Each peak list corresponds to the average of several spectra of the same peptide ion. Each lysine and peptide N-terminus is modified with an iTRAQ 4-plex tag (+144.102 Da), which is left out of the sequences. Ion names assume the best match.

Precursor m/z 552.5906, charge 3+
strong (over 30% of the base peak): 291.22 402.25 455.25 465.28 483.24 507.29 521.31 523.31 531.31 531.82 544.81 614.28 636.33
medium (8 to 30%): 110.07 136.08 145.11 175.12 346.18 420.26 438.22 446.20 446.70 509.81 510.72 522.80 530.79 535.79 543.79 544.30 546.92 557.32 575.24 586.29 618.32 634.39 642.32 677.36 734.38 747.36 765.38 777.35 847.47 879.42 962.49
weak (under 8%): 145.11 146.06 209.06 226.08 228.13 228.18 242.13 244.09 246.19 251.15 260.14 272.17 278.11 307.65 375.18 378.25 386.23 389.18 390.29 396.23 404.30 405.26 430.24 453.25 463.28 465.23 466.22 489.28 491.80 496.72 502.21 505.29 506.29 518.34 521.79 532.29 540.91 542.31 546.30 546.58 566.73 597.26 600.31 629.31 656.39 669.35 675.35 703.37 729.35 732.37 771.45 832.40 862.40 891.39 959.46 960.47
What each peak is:
| m/z | ion |
|---|---|
| 110.07 | imm(H) |
| 136.08 | imm(Y) |
| 145.11 | cleaved tag |
| 226.08 | internal NE-H2O |
| 242.13 | b3++ |
| 244.09 | internal NE |
| 278.11 | internal YN |
| 291.22 | y1 |
| 307.65 | b4++ |
| 346.18 | b2 |
| 389.18 | b5++ |
| 402.25 | y2-H2O |
| 420.26 | y2 |
| 446.20 | b6++ |
| 446.70 | b6++ isotope |
| 455.25 | a3 |
| 465.23 | b3-H2O |
| 466.22 | b3-NH3 |
| 483.24 | b3 |
| 489.28 | y3-H2O |
| 502.21 | b7-NH3++ |
| 507.29 | y3 |
| 510.72 | b7++ |
| 546.58 | precursor-H2O+++ |
| 546.92 | precursor-NH3+++ |
| 566.73 | b8-NH3++ |
| 575.24 | b8++ |
| 586.29 | a4 |
| 597.26 | b4-NH3 |
| 614.28 | b4 |
| 618.32 | y4-H2O |
| 636.33 | y4 |
| 747.36 | y5-H2O |
| 765.38 | y5 |
| 777.35 | b5 |
| 862.40 | y6-NH3 |
| 879.42 | y6 |
| 891.39 | b6 |
ID: SNHMYNEESEK
Confidence: near certain, 99%
Theoretical neutral mass: 1654.7501 Da
Cleavages seen: 9 of 10

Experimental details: The origin of the sample is Plasmodium falciparum. These are HCD spectra.